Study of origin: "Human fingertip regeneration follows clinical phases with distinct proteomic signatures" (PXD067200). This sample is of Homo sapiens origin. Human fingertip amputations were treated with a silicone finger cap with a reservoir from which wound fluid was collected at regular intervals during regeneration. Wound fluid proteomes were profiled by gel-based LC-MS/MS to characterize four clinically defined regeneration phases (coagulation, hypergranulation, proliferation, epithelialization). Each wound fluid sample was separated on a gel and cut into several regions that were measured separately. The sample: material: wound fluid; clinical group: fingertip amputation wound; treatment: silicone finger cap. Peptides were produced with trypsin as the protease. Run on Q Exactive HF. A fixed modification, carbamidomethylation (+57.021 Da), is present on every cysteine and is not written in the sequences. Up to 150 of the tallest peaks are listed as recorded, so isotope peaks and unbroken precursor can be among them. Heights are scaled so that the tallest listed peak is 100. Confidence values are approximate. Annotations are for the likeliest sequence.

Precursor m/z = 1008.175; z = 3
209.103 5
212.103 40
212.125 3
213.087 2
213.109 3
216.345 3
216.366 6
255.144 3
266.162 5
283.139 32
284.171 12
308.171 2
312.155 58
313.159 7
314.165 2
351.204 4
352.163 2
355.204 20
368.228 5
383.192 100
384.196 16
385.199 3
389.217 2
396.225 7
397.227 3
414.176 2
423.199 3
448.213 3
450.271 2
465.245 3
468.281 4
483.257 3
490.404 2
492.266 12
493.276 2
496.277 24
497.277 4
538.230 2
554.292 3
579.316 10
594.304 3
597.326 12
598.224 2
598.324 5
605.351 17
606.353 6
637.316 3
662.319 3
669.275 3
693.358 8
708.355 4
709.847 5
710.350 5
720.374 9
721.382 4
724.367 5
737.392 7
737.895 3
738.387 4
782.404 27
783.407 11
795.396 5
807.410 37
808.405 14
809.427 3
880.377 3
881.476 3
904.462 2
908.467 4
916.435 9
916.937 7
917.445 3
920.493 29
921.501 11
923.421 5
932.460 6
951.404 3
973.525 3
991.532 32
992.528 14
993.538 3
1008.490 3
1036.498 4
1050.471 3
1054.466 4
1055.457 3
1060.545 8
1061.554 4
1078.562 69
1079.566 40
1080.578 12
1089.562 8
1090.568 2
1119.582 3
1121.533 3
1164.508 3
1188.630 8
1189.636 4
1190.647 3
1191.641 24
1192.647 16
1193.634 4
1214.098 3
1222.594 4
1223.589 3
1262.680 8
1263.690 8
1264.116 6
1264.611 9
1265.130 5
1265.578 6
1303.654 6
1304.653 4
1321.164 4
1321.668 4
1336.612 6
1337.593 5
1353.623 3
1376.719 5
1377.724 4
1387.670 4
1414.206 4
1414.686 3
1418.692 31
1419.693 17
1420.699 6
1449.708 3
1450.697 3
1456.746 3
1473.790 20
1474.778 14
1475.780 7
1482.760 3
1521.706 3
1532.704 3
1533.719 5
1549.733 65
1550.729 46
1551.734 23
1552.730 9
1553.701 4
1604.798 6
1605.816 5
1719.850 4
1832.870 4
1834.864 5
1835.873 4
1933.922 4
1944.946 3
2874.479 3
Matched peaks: 284.171 y2, 355.204 y3, 492.266 y4, 605.351 y5, 720.374 y6, 807.410 y7, 920.493 y8, 991.532 y9, 1078.562 y10, 1191.641 y11, 1262.680 y12, 1376.719 y13, 1473.790 y14, 737.392 y14²⁺, 1604.798 y15, 1719.850 y16, 1834.864 y17, 1933.922 y18, 1264.116 y24²⁺, 312.155 b3, 383.192 b4, 496.277 b5, 597.326 b6, 782.404 b8, 881.476 b9, 1089.562 b11, 1188.630 b12, 1303.654 b13, 1418.692 b14, 709.847 b14²⁺, 1549.733 b15, 916.435 b18²⁺, 1944.946 b19, 266.162 y2-H2O, 973.525 y9-H2O, 1060.545 y10-H2O, 1456.746 y14-NH3, 579.316 b6-H2O, 693.358 b7-H2O, 1532.704 b15-NH3, 468.281 a5, 209.103 int AH, 212.103 int PN, 283.139 int PNA, 308.171 int VAH, 352.163 int HVD, 396.225 int PNAL, 423.199 int AHVD, 483.257 int PNALS, 554.292 int PNALSA, 213.109 int PN isotope, 313.159 b3 isotope, 314.165 b3 2nd isotope, 384.196 b4 isotope, 385.199 b4 2nd isotope, 397.227 int PNAL isotope, 497.277 b5 isotope, 598.324 b6 isotope, 606.353 y5 isotope, 710.350 b14²⁺ isotope, 721.382 y6 isotope, 737.895 y14²⁺ isotope, 783.407 b8 isotope, 916.937 b18²⁺ isotope, 917.445 b18²⁺ 2nd isotope, 921.501 y8 isotope, 992.528 y9 isotope, 993.538 y9 2nd isotope, 1061.554 y10-H2O isotope, 1079.566 y10 isotope, 1080.578 y10 2nd isotope, 1090.568 b11 isotope, 1189.636 b12 isotope, 1190.647 b12 2nd isotope, 1192.647 y11 isotope, 1263.690 y12 isotope, 1264.611 y24²⁺ isotope, 1304.653 b13 isotope, 1377.724 y13 isotope, 1419.693 b14 isotope, 1420.699 b14 2nd isotope, 1533.719 b15-NH3 isotope, 1550.729 b15 isotope, 1551.734 b15 2nd isotope, 1552.730 b15 3rd isotope, 1835.873 y17 isotope
Best hit: (+26)-VADALTNAVAHVDDMPNALSALSDLHAHK
Match confidence: very likely
Calculated monoisotopic mass: 3021.4978 Da | Matched intensity: 82% | Organism: Homo sapiens | Precursor neutral mass: 3021.503 Da